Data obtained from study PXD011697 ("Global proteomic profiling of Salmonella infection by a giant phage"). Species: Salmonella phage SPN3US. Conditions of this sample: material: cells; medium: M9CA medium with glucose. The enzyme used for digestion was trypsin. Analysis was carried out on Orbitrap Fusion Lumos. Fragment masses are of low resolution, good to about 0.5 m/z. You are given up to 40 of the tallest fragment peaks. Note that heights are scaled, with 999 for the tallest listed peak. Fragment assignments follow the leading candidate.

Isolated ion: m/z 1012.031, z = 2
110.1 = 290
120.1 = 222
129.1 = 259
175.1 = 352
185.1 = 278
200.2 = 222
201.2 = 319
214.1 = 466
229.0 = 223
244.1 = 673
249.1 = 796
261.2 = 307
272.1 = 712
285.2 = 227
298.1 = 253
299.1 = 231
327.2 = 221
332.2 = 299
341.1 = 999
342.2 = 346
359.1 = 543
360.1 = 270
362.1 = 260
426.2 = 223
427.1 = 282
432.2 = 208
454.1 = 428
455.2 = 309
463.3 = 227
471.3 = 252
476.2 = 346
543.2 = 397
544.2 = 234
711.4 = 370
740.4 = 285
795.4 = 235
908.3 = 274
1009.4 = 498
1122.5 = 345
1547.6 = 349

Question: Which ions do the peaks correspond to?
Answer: 175.1 -> y1 +R; 432.2 -> y4 +GAE; 795.4 -> y7 +SYL; 908.3 -> y8 +L; 1009.4 -> y9 +T; 1122.5 -> y10 +L; 1547.6 -> y15; 249.1 -> b2 +TM[Oxidation]; 362.1 -> b3 +L; 476.2 -> b4 +N

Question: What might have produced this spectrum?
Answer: TM[Oxidation]LNPGSALLTLSYLGAER
Confidence in the match: 99%
Close rivals: none found

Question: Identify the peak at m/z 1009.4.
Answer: m/z 1009.4 is due to y9, that is, the last 9 residues (TLSYLGAER), charge 1+.

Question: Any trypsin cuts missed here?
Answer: Zero missed sites.

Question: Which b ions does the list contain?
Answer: b2, b3 and b4.